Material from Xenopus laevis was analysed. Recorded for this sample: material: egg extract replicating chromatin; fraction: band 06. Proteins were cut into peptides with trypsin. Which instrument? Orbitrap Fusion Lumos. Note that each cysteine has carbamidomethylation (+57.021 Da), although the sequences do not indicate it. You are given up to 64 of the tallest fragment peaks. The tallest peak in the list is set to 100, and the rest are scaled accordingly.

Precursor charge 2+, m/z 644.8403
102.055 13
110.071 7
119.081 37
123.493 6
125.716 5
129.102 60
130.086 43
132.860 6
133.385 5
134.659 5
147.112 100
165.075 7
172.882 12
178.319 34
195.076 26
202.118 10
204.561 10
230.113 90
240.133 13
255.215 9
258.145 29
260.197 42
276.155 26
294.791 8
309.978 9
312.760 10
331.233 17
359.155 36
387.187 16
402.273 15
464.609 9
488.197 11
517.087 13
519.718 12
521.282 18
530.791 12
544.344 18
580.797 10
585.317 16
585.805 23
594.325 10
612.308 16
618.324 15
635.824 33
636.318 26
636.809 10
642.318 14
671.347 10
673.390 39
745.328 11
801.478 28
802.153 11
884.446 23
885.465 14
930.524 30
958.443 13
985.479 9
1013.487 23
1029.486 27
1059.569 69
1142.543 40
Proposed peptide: TQEEKEAAAALK, probability 99%
Mods: none; Precursor error: -0.8 ppm; Cleavages seen: 10 of 11; From protein: DNA topoisomerase I (top1.2.S, A0A1L8GF75); Position in protein: 185-196; Organism: Xenopus laevis; Precursor neutral mass: 1287.666 Da; Order not shown by the fragments: none
Peak assignments: 147.112 is y1, 260.197 is y2, 331.233 is y3, 402.273 is y4, 544.344 is y6, 673.390 is y7, 801.478 is y8, 930.524 is y9, 1059.569 is y10, 594.325 is y11 2+, 230.113 is b2, 359.155 is b3, 488.197 is b4, 745.328 is b6, 958.443 is b9, 1029.486 is b10, 129.102 is y1-H2O, 130.086 is y1-NH3, 521.282 is y10-H2O 2+, 585.317 is y11-H2O 2+, 585.805 is y11-NH3 2+, 202.118 is a2, 635.824 is precursor-H2O 2+, 636.318 is precursor-NH3 2+, 240.133 is int. EK-H2O, 258.145 is int. EK, 387.187 is int. EEK, 102.055 is immonium E